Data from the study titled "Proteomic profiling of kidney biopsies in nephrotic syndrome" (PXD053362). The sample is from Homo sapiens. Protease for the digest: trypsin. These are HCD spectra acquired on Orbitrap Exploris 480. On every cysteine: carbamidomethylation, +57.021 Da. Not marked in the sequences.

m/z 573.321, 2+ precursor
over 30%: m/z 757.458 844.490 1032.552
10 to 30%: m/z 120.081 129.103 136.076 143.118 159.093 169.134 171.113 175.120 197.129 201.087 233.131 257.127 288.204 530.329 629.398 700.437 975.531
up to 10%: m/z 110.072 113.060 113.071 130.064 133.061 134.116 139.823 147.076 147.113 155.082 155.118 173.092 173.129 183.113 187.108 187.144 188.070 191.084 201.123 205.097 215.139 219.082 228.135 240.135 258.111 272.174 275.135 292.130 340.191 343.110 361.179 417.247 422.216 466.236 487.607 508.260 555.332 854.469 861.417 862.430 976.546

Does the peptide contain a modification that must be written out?
Modifications to report: none.

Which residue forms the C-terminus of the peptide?
Arginine (R)

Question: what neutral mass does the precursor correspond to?
Applying (m/z − 1.00728) × 2 yields 1144.627 Da.

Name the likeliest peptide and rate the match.
1. LGMSGAVLLER, firm

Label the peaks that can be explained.
175.120 [y1+], 417.247 [y3+], 530.329 [y4+], 629.398 [y5+], 700.437 [y6+], 757.458 [y7+], 844.490 [y8+], 975.531 [y9+], 1032.552 [y10+], 171.113 [b2+], 143.118 [a2+], 191.084 [int. MS-CO], 219.082 [int. MS], 228.135 [int. GAV]

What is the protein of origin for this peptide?
Sarcosine dehydrogenase, mitochondrial (SARDH, Q9UL12), residues 88 to 98.

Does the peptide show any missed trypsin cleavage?
No.